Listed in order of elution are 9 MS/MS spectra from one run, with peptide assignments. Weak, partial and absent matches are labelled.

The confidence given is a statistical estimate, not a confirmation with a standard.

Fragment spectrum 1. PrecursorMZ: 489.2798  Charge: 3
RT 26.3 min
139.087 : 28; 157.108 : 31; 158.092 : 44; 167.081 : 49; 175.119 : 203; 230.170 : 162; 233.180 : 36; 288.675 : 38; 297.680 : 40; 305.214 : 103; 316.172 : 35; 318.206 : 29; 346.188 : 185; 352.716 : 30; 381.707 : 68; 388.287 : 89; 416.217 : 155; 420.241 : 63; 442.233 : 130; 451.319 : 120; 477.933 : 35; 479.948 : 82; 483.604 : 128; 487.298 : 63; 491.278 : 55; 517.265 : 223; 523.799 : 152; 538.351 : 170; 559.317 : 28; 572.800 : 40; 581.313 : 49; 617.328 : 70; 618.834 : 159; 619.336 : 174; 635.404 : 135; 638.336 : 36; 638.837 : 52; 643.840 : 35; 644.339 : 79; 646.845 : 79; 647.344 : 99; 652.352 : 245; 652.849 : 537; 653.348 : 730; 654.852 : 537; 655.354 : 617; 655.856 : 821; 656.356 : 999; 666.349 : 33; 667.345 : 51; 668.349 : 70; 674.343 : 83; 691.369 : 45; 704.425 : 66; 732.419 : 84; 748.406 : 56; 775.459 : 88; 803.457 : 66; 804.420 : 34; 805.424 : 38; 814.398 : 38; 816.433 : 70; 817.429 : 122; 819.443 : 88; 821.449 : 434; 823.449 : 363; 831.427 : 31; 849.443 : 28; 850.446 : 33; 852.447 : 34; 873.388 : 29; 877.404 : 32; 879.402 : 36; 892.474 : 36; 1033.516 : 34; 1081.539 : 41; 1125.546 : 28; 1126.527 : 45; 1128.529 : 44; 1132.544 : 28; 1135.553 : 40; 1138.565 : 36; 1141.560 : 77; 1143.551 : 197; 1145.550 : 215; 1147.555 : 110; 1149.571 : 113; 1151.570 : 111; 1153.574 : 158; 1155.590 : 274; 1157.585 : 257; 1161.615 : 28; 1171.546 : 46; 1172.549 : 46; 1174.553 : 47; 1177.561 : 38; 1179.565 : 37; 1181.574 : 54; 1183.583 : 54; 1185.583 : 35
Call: [TMTpro]-DRDAS[Dehydrated]PSK[TMTpro]
Estimated probability: 40%
Fragment assignments: b2^2 288.68; tag ion 305.21; y3^2 318.21; b3^2 346.19; y4^2 352.72; b4^2 381.71; b5^2 416.22; b1 420.24; y1 451.32; precursor-NH3^3 483.60; y7^2 523.80; y2 538.35; b2-NH3 559.32; y3 635.40; b3-NH3 674.34; b3 691.37; y4 704.43; y5 775.46; b5-NH3 814.40; b5 831.43

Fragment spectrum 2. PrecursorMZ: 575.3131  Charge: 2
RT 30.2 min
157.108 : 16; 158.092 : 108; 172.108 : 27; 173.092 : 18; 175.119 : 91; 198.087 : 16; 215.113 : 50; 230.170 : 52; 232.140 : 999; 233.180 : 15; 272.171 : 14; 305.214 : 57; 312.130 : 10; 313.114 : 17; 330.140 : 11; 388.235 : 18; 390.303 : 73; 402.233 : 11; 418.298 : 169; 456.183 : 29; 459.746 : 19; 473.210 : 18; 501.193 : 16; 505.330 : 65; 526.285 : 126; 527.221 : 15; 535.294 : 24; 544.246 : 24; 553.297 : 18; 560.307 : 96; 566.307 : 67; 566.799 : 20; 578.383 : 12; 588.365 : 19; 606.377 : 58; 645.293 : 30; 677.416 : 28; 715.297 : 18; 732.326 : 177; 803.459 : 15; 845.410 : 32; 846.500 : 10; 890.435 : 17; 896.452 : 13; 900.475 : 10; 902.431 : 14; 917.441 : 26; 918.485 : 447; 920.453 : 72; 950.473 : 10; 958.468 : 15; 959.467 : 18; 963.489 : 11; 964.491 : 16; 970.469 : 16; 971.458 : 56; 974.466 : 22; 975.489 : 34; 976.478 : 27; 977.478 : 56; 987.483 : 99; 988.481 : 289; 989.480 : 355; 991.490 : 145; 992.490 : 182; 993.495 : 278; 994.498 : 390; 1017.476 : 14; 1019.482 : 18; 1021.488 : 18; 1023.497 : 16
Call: [TMTpro]-ISTAS[Dehydrated]GDGR
Estimated probability: 85%
Intensity explained: 50%
Fragment assignments: y1-H2O 157.11; y1-NH3 158.09; int TA 173.09; y1 175.12; int AS[Dehydrated]G 198.09; y2-NH3 215.11; y2 232.14; tag ion 305.21; int AS[Dehydrated]GD 313.11; y3-NH3 330.14; a1 390.30; b1 418.30; y5-NH3 456.18; y5 473.21; b2 505.33; y6-NH3 527.22; y6 544.25; precursor-H2O^2 566.31; precursor-NH3^2 566.80; a3 578.38; b3-H2O 588.37; b3 606.38; y7 645.29; b4 677.42; y8-NH3 715.30; y8 732.33; b6 803.46; b7-H2O 900.48; b7 918.49

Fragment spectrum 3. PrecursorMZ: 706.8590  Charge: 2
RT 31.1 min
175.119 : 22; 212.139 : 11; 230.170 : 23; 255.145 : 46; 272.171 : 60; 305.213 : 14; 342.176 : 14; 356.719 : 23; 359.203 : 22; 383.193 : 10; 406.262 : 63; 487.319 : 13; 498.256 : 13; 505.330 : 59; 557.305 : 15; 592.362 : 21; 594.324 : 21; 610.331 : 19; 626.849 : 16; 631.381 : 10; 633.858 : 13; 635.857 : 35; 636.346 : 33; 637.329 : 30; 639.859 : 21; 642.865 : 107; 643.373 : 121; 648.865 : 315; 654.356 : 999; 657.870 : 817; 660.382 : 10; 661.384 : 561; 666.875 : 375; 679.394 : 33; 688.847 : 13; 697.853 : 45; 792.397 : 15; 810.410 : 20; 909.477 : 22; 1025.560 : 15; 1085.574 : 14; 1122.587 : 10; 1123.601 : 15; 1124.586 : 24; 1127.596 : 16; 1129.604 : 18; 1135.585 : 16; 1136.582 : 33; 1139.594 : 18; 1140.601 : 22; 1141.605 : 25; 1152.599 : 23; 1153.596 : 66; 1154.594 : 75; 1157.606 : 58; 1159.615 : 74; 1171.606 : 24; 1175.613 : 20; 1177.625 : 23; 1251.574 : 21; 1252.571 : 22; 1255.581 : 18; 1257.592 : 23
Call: [TMTpro]-TVSS[Phospho]PPTSPR
Estimated probability: 99%
Intensity explained: 61%
Fragment assignments: y1 175.12; y2-NH3 255.15; y2 272.17; tag ion 305.21; y3-NH3 342.18; y3 359.20; int PPTS 383.19; b1 406.26; b2-H2O 487.32; b2 505.33; y5 557.31; b3 592.36; y6-H2O 636.35; y6-NH3 637.33; y6 654.36; precursor-H3PO4^2 657.87; b4-H3PO4 661.38; precursor-H2O^2 697.85; y8-H3PO4 810.41; y9-H3PO4 909.48

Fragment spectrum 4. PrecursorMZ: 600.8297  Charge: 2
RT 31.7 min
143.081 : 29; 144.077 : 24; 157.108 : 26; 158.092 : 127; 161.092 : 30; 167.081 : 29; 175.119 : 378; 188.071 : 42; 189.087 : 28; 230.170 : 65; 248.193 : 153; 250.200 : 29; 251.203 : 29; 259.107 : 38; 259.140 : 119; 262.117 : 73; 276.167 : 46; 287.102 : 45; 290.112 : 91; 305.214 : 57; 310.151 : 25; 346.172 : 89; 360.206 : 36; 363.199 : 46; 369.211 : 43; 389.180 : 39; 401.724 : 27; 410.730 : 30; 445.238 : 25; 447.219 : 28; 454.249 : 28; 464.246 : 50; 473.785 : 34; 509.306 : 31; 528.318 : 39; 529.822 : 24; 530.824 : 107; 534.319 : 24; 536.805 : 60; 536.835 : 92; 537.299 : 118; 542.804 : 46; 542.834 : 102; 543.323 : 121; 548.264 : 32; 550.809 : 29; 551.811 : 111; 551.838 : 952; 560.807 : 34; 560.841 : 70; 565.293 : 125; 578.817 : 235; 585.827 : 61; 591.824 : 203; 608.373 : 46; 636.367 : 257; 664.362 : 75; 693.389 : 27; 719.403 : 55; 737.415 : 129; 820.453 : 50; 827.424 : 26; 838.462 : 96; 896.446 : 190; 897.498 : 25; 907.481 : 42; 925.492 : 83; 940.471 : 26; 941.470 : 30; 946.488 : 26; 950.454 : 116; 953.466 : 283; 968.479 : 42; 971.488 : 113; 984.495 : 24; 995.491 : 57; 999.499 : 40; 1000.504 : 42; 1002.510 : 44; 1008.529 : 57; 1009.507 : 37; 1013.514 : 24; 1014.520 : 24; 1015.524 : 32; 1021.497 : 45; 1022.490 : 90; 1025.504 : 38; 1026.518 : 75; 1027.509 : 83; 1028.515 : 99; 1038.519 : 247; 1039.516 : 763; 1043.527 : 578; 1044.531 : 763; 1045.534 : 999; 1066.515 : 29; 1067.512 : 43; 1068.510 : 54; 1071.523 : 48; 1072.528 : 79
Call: [TMTpro]-S[Dehydrated]YVTTSTR
Estimated probability: 90%
Intensity explained: 23%
Fragment assignments: y1-H2O 157.11; y1-NH3 158.09; y1 175.12; y2-NH3 259.14; y2 276.17; tag ion 305.21; y3-NH3 346.17; y3 363.20; y4-NH3 447.22; y4 464.25; a2 509.31; b2 537.30; y5-NH3 548.26; y5 565.29; precursor-H2O^2 591.82; a3 608.37; b3 636.37; y6 664.36; b4-H2O 719.40; b4 737.42; b5-H2O 820.45; y7 827.42; b5 838.46; a6 897.50; b6-H2O 907.48; b6 925.49; b7-H2O 1008.53

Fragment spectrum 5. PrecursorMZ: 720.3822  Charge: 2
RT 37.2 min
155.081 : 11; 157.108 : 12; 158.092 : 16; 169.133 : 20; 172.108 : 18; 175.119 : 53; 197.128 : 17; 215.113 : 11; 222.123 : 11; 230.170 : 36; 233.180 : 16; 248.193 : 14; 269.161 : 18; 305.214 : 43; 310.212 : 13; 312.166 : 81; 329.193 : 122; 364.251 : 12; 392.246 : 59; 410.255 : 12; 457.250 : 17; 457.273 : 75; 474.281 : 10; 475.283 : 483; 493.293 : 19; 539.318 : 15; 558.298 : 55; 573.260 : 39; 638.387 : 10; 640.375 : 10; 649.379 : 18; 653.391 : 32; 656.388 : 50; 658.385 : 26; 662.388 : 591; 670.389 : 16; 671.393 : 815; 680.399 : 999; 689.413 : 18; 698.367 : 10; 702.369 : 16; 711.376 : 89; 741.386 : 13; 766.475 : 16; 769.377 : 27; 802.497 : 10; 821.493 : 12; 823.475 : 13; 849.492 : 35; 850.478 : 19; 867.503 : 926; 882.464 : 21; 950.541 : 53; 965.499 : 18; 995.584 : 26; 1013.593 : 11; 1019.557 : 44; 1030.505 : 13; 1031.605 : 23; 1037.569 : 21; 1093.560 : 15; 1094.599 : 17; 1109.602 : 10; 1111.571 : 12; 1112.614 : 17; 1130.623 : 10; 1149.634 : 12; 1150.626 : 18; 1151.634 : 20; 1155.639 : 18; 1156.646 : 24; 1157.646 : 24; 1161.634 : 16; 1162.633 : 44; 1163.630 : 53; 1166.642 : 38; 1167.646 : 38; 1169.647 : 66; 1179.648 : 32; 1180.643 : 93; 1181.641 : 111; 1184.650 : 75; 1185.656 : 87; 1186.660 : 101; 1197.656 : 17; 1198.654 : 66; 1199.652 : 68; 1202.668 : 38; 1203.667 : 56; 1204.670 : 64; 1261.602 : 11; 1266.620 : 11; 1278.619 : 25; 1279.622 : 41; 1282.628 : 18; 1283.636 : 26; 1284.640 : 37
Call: [TMTpro]-ST[Phospho]PVLTQPGR
Estimated probability: 99%
Intensity explained: 35%
Fragment assignments: int PG 155.08; y1-H2O 157.11; y1-NH3 158.09; int PV-CO 169.13; y1 175.12; int PV 197.13; y2-NH3 215.11; tag ion 305.21; int PVL 310.21; y3-NH3 312.17; y3 329.19; a1 364.25; b1 392.25; y4 457.25; b2-H3PO4 475.28; int PVLTQ 539.32; y5 558.30; b2 573.26; precursor-H2O^2 711.38; a4 741.39; b4 769.38; y8-H2O 849.49; y8-NH3 850.48; y8 867.50; b5 882.46; y9-H3PO4 950.54; b6-H2O 965.50; b7-H3PO4 1013.59; y9-H2O 1030.51; b7-H2O 1093.56; b7 1111.57

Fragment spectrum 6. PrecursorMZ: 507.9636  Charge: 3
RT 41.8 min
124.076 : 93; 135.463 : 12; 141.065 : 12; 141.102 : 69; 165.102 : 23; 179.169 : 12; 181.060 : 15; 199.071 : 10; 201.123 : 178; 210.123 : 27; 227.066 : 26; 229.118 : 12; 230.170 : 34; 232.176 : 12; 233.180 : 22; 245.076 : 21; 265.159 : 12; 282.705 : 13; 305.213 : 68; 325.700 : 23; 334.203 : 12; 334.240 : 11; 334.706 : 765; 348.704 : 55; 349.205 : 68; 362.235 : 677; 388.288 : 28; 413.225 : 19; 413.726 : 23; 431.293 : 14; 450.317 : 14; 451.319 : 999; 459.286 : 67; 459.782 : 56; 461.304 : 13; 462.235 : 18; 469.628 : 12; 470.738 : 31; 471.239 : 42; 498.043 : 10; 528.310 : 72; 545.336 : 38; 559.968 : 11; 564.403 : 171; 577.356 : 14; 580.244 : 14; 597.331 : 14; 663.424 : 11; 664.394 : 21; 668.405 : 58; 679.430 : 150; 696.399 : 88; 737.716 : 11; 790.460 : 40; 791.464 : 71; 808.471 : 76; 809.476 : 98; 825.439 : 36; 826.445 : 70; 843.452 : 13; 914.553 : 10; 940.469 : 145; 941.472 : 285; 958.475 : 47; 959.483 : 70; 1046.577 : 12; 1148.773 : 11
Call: [TMTpro]-GPS[Dehydrated]SVEDIK[TMTpro]
Estimated probability: 65%
Competing matches: [TMTpro]-GPSS[Dehydrated]VEDIK[TMTpro] (prob. 25%)
Fragment assignments under the best match: int VE-CO 201.12; int ED-H2O 227.07; int VE 229.12; int ED 245.08; y2^2 282.71; tag ion 305.21; a1 334.24; b1 362.24; a2 431.29; y1 451.32; b2 459.29; b3 528.31; y2 564.40; b4-H2O 597.33; y3 679.43; b5-H2O 696.40; y4-H2O 790.46; y4 808.47; b6-H2O 825.44; b6 843.45; b7-H2O 940.47; b7 958.48; y7-NH3 1046.58

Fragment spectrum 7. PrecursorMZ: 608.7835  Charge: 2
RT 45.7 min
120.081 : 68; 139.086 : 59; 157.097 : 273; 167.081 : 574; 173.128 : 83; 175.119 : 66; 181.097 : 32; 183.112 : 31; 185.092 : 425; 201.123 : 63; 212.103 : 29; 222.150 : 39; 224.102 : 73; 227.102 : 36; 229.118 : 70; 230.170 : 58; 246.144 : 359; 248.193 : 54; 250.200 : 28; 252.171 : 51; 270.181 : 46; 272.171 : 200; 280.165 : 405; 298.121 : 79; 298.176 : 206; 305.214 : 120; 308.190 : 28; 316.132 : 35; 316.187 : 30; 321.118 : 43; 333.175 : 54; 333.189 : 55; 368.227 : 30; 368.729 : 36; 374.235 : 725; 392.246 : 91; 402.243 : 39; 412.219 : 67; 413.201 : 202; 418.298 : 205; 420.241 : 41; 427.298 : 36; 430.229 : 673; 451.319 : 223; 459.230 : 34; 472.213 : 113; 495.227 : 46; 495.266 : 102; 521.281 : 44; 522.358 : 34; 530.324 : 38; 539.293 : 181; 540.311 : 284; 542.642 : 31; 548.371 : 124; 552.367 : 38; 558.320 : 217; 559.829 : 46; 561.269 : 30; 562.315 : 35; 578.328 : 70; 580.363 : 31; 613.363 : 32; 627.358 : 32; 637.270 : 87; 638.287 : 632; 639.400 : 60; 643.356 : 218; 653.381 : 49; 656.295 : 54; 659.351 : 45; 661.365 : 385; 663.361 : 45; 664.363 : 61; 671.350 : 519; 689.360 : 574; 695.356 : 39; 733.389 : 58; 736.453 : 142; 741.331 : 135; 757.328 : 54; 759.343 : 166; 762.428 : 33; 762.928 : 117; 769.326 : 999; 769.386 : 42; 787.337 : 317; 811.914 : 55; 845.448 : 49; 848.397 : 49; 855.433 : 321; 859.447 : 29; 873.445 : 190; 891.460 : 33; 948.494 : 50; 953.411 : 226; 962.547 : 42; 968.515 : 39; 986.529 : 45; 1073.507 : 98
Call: [TMTpro]-S[Phospho]PSMPSLN
Estimated probability: 99%
Intensity explained: 42%
Fragment assignments: y2-NH3 229.12; y2 246.14; int PSL-H2O 280.17; int PSM-H2O 298.12; int PSL 298.18; tag ion 305.21; int PSM 316.13; y3 333.18; y4-H2O 412.22; y4-NH3 413.20; y4 430.23; b1 472.21; b3-H3PO4 558.32; y5 561.27; b3-H2O 638.29; b3 656.30; b4-H3PO4 689.36; a4 759.34; b4-H2O 769.33; b4 787.34; b6-H3PO4 873.45; b6-H2O 953.41; b7-H3PO4 986.53

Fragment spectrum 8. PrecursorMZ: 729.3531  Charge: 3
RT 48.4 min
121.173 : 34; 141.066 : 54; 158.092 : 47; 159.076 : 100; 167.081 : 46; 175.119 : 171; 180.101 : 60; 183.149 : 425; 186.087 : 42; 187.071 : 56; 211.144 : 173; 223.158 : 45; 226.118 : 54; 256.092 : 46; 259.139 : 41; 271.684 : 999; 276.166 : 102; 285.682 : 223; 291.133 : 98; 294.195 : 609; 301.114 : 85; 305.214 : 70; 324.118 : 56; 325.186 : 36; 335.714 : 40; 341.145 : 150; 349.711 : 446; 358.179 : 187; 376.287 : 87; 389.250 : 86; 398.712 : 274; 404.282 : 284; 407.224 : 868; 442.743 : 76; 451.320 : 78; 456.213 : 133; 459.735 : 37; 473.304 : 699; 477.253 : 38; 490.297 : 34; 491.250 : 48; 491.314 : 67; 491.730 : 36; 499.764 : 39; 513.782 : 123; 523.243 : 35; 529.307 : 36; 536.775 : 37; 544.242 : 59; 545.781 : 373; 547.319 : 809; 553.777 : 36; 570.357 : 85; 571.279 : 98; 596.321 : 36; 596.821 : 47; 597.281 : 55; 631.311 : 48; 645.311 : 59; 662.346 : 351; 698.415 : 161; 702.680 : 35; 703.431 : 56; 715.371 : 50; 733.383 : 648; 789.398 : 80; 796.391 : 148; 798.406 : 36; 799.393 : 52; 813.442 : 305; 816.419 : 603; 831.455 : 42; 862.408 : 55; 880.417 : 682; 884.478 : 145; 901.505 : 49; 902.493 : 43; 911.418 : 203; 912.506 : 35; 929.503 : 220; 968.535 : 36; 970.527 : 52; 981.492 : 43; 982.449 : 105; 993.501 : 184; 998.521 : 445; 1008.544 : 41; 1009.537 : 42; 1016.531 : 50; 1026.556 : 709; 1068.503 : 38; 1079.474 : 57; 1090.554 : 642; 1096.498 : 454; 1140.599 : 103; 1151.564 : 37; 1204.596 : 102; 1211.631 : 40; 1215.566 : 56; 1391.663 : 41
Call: [TMTpro]-VS[Phospho]PQDANPLM[Oxidation]AN[Deamidated]GTLTR
Estimated probability: 90%
Intensity explained: 67%
Fragment assignments: int GT-H2O 141.07; y1-NH3 158.09; int GT 159.08; y1 175.12; int PL-CO 183.15; int AN 186.09; int DA 187.07; int PL 211.14; int PQ 226.12; y2-NH3 259.14; y2 276.17; int DAN 301.11; tag ion 305.21; int NPL 325.19; int PQD 341.15; int PLM[Oxidation] 358.18; a1 376.29; y3 389.25; b1 404.28; b2-H3PO4 473.30; y4 490.30; y10-CH4SO^2 513.78; y5-H2O 529.31; y10-H2O^2 536.78; int PLM[Oxidation]AN[Deamidated] 544.24; y10^2 545.78; y5 547.32; b3-H3PO4 570.36; b2 571.28; y6 662.35; b4-H3PO4 698.42; y7-H2O 715.37; y7 733.38; b4 796.39; b5-H3PO4 813.44; y8-CH4SO 816.42; y8-H2O 862.41; y8 880.42; b6-H3PO4 884.48; b5 911.42; y9-CH4SO 929.50; b6 982.45; y9 993.50; b7-H3PO4 998.52; y10-CH4SO 1026.56; a7 1068.50; b7-NH3 1079.47; y10 1090.55; b7 1096.50; y11-CH4SO 1140.60; y11 1204.60; y12-CH4SO 1211.63

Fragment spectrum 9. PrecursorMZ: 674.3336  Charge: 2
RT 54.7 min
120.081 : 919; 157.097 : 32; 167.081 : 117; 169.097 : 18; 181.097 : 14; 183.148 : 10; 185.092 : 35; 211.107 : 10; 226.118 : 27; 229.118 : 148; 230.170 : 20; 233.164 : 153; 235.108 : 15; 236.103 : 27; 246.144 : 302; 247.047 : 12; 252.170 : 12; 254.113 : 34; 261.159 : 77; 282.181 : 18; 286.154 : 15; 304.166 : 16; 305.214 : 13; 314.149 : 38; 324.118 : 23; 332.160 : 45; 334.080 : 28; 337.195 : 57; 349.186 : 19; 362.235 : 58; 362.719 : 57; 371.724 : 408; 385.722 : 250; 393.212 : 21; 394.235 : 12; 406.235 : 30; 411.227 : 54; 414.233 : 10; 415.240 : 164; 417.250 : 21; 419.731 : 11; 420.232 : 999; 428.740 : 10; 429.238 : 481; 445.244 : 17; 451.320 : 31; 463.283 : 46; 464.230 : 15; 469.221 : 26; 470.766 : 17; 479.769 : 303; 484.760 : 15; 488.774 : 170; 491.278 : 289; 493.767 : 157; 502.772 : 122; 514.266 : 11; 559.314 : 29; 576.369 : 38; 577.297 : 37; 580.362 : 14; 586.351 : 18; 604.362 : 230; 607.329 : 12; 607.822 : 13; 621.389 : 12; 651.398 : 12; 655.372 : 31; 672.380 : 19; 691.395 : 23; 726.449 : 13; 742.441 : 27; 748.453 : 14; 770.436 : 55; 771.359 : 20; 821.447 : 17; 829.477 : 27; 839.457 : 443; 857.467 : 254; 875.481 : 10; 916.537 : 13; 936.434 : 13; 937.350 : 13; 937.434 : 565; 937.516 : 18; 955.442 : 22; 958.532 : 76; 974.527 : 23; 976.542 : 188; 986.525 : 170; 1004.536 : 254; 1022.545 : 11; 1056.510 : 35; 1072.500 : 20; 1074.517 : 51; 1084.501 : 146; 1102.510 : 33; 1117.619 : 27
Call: [TMTpro]-GELS[Phospho]PSFLN
Estimated probability: 90%
Intensity explained: 40%
Fragment assignments: imm. F 120.08; y2-NH3 229.12; y2 246.14; tag ion 305.21; int PSF-H2O 314.15; int PSF 332.16; b1 362.24; y3 393.21; int PSFL 445.24; a2 463.28; b2 491.28; a3 576.37; y5 577.30; b3-H2O 586.35; b3 604.36; b5-H3PO4 770.44; b4 771.36; b6-H3PO4 857.47; b6-H2O 937.43; b6 955.44; b7-H3PO4 1004.54; a7 1074.52; b7-H2O 1084.50; b7 1102.51; b8-H3PO4 1117.62

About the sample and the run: Sample from Homo sapiens. Recorded for this sample: run type: fraction series; extract: Fe-NTA phosphopeptide enrichment; fraction: 23. Protein digestion was performed with trypsin. Spectra were acquired by HCD fragmentation; the instrument was Orbitrap Ascend.